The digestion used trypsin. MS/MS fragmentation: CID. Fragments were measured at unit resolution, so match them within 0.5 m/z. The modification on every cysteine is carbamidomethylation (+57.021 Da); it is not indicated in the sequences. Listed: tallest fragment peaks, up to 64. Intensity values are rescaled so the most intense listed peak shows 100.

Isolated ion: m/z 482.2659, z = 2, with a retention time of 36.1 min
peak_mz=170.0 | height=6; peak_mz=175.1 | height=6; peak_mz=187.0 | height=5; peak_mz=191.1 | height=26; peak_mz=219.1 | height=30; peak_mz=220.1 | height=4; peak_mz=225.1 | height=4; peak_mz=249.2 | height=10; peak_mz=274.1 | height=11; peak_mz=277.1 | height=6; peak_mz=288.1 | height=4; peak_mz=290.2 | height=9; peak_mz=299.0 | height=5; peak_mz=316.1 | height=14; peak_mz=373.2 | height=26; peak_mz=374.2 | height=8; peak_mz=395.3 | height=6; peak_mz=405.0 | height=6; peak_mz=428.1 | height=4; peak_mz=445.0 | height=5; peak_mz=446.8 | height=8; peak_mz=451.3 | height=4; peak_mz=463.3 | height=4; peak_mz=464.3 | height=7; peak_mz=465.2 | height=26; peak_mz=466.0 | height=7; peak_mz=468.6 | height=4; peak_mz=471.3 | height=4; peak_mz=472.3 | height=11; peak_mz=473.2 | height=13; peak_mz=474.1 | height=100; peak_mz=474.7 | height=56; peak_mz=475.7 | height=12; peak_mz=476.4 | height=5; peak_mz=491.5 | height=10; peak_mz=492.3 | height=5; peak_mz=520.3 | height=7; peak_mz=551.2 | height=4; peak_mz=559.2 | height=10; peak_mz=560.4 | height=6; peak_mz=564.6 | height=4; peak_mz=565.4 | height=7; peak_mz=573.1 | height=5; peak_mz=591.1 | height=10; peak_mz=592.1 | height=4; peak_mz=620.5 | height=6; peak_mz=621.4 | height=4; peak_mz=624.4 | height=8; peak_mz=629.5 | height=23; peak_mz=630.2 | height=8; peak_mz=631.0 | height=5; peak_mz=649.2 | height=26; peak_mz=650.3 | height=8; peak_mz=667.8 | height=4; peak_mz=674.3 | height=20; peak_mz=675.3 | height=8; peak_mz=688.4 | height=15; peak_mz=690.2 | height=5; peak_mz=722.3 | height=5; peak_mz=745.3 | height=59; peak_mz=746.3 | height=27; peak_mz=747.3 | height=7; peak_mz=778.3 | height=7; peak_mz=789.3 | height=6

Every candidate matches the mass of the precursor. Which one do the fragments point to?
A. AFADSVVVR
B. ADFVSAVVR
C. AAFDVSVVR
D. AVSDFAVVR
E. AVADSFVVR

A, sequence AFADSVVVR. Totals of matched b and y ions: 15 for A, 11 for B, 11 for C, 8 for D and 9 for E.

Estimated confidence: confident, 99%
What each peak is: y1 at 175.1, a2 at 191.1, b2 at 219.1, y2 at 274.1, b3 at 290.2, y3 at 373.2, y3 isotope at 374.2, b4 at 405.0, y8^2 at 446.8, y4 at 472.3, precursor-H2O^2 at 473.2, y5 at 559.2, b6-H2O at 573.1, b6 at 591.1, b6 isotope at 592.1, y6 at 674.3, y6 isotope at 675.3, b7 at 690.2, y7 at 745.3, y7 isotope at 746.3, b8 at 789.3